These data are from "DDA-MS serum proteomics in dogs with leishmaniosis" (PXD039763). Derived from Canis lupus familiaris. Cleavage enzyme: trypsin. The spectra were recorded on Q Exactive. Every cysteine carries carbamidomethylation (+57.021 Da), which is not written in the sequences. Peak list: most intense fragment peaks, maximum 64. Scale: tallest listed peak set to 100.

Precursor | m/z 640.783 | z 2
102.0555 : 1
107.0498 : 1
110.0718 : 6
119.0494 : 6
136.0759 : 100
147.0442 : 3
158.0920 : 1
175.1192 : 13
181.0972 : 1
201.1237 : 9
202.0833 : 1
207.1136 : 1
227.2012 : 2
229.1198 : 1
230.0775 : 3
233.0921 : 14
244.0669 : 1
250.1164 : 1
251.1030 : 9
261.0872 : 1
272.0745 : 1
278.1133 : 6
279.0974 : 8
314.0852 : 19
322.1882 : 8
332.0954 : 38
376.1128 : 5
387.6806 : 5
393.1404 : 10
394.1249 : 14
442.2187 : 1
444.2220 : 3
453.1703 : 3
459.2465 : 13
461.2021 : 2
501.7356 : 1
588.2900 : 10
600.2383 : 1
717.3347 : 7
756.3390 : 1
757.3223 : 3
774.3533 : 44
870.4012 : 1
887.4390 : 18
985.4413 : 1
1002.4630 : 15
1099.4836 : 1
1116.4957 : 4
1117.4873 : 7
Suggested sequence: YN(+0.98)DLGEEHFR - 99%
Elemental formula: C56H77N15O20 | Source protein: Albumin (ALB, P49822) | Location: 35-44 | Species: Canis lupus | Measured neutral mass: 1279.551 Da
What each peak is:
m/z 175.1192: y1
m/z 322.1882: y2
m/z 459.2465: y3
m/z 588.2900: y4
m/z 717.3347: y5
m/z 774.3533: y6
m/z 387.6806: y6(2+)
m/z 887.4390: y7
m/z 444.2220: y7(2+)
m/z 1002.4630: y8
m/z 501.7356: y8(2+)
m/z 1117.4873: y9
m/z 279.0974: b2
m/z 394.1249: b3
m/z 158.0920: y1-NH3
m/z 442.2187: y3-NH3
m/z 756.3390: y6-H2O
m/z 757.3223: y6-NH3
m/z 985.4413: y8-NH3
m/z 1099.4836: y9-H2O
m/z 261.0872: b2-H2O
m/z 376.1128: b3-H2O
m/z 251.1030: a2
m/z 201.1237: int. DL-CO
m/z 229.1198: int. DL
m/z 453.1703: int. GEEH
m/z 102.0555: E immonium
m/z 110.0718: H immonium
m/z 136.0759: Y immonium